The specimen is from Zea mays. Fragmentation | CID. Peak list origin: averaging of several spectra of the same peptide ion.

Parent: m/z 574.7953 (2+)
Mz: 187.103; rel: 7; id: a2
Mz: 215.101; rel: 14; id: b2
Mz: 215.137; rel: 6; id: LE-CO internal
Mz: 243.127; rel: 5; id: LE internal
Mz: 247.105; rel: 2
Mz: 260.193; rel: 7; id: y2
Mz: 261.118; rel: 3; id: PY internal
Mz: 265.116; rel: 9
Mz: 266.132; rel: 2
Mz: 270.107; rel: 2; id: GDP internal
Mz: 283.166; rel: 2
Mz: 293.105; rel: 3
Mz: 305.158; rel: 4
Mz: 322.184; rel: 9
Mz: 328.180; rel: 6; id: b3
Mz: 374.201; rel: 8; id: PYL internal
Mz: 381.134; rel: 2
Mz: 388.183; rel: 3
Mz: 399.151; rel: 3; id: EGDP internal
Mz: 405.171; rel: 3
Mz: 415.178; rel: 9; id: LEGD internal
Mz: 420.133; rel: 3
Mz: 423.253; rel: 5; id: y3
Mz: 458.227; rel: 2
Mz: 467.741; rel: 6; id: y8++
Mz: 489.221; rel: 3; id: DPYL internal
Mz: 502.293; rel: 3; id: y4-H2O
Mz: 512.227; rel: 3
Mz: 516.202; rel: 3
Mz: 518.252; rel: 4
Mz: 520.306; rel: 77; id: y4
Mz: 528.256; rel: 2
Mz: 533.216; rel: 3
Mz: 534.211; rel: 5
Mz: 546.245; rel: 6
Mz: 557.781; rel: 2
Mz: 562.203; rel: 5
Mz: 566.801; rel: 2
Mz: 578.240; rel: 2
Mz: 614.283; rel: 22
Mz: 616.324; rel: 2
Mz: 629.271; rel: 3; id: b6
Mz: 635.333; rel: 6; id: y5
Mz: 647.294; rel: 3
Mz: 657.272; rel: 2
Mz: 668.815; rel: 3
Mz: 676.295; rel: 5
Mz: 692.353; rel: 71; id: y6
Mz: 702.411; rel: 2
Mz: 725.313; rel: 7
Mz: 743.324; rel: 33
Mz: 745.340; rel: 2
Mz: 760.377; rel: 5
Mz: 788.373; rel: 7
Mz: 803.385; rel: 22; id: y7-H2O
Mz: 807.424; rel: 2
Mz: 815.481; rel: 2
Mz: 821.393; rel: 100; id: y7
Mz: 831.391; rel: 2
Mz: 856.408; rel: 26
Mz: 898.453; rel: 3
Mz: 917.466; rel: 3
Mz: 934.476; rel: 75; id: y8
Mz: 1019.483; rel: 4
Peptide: DVLEGDPYLK 99%
Modified residues: none | Monoisotopic mass: 1147.5761 Da | Intensity explained: 67% | Backbone bonds with an ion: 7 of 9